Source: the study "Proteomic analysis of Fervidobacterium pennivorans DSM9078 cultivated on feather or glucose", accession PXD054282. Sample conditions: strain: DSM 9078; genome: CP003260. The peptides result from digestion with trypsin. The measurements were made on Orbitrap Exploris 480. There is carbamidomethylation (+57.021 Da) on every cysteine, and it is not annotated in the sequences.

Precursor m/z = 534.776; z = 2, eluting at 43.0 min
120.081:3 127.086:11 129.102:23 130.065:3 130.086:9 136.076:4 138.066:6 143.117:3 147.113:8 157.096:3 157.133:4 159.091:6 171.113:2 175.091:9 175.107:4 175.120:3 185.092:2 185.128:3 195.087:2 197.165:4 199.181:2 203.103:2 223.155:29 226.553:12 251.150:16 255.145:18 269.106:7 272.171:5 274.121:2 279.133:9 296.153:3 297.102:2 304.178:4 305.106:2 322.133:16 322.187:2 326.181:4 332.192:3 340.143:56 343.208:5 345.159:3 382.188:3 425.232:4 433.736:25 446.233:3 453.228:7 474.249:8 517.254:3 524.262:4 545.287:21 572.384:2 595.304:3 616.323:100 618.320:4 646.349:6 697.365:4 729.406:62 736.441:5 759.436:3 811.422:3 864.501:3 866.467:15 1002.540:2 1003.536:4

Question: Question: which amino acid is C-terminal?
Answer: R, arginine.

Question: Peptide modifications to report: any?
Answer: No, none to report.

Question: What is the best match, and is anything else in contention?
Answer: {"AMHIAAMAPR": "99%"}

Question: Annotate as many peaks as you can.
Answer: 157.133 IA-CO internal, 175.091 a2, 175.120 y1, 185.128 IA internal, 223.155 HI-CO internal, 251.150 HI internal, 255.145 y2-NH3, 269.106 MH internal, 272.171 y2, 274.121 AAM internal, 322.133 b3-H2O, 322.187 HIA internal, 326.181 y3-NH3, 340.143 b3, 343.208 y3, 345.159 AAMA internal, 382.188 MHI internal, 425.232 a4, 433.736 y8++, 453.228 b4, 474.249 y4, 524.262 b5, 545.287 y5, 595.304 b6, 616.323 y6, 729.406 y7, 866.467 y8

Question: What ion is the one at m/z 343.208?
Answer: The peak at m/z 343.208 is assigned to y3, which represents the last 3 residues (APR), charge 1+.

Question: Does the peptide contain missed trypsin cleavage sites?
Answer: Zero.

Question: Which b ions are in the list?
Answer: b3, b4, b5 and b6.

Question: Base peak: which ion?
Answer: The ion y6 accounts for m/z 616.323: the last 6 residues (AAMAPR), charge 1+.